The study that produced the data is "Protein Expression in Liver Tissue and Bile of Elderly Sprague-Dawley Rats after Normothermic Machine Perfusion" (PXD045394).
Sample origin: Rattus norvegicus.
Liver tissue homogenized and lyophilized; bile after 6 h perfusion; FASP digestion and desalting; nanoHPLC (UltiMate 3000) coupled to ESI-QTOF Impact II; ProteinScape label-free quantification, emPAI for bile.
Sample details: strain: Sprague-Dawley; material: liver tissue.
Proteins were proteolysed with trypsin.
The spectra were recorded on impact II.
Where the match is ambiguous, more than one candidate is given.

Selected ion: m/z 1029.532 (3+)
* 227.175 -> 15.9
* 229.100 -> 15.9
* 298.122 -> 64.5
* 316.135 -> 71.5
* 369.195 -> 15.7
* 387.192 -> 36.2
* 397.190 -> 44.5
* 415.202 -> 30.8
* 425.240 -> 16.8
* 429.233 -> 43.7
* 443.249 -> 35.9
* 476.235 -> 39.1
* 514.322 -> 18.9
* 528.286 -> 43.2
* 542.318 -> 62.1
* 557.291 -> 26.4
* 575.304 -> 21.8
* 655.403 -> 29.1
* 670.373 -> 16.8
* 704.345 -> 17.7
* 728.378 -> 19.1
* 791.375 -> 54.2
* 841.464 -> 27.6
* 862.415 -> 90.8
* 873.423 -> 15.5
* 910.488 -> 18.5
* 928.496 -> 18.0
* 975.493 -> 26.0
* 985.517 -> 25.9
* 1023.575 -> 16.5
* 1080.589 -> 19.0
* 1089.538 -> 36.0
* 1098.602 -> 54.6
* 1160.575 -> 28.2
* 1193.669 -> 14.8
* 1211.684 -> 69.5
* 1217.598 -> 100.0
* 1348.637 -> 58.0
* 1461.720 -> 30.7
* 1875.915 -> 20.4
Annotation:
476.235 → y4
575.304 → y5 +V
704.345 → y6 +E
791.375 → y7 +S
862.415 → y8 +A
975.493 → y9 +I
1089.538 → y10 +N
1160.575 → y11 +A
1217.598 → y12 +G
1348.637 → y13 +M
1461.720 → y14 +L
1875.915 → y18
227.175 → b2 +LI
443.249 → b4 +SE
542.318 → b5 +V
655.403 → b6 +I
841.464 → b8 +GE
928.496 → b9 +S
1098.602 → b11 +LG
1211.684 → b12 +I
557.291 → y5-18
425.240 → b4-18
910.488 → b9-18
1023.575 → b10-18
1080.589 → b11-18
1193.669 → b12-18
514.322 → a5
229.100 → int. PM
415.202 → int. PMSV
429.233 → int. ISEV
528.286 → int. PMSVL
Peptide: LISEVIGESLGIPMSVLMGANIASEVAEEK (99%)
Modified residues: none
Molecular formula: C134H228N32O46S2
Share of listed intensity explained: 78%
Protein match: Glycerol-3-phosphate dehydrogenase [NAD(+)], cytoplasmic (Gpd1, O35077)
Protein positions: 131-160
Organism: Rattus norvegicus
Residues whose order the peaks leave open: S3-E4, G7-E8, L10-G11, P13-V16, A27-K30